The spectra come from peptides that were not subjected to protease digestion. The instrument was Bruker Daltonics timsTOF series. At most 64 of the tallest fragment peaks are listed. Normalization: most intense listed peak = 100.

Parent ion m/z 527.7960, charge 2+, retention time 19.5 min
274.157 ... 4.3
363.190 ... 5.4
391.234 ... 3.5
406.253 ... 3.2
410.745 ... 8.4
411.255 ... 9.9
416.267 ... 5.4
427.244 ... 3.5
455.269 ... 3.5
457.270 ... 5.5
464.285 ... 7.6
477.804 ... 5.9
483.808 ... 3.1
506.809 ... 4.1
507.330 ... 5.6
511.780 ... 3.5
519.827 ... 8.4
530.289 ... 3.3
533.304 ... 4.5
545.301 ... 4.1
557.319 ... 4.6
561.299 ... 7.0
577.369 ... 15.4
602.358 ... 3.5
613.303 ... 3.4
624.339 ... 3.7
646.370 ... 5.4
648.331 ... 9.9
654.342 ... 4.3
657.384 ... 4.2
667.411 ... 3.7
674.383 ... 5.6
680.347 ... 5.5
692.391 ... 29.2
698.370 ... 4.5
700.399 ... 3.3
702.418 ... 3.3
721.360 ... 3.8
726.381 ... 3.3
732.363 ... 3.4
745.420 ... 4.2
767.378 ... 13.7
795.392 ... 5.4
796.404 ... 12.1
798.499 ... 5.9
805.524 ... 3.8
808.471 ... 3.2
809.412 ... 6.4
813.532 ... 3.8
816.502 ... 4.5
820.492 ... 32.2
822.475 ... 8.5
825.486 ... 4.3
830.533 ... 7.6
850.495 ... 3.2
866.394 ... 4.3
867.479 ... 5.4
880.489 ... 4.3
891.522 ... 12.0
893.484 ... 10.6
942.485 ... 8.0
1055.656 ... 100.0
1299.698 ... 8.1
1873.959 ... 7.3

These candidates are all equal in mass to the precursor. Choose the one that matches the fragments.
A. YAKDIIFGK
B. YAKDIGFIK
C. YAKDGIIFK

Selected: B, YAKDIGFIK.

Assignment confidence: 99%
Fragment assignments: 464.285 -> y4; 577.369 -> y5; 692.391 -> y6; 820.492 -> y7; 410.745 -> y7++; 891.522 -> y8; 363.190 -> b3; 648.331 -> b6; 795.392 -> b7; 674.383 -> y6-H2O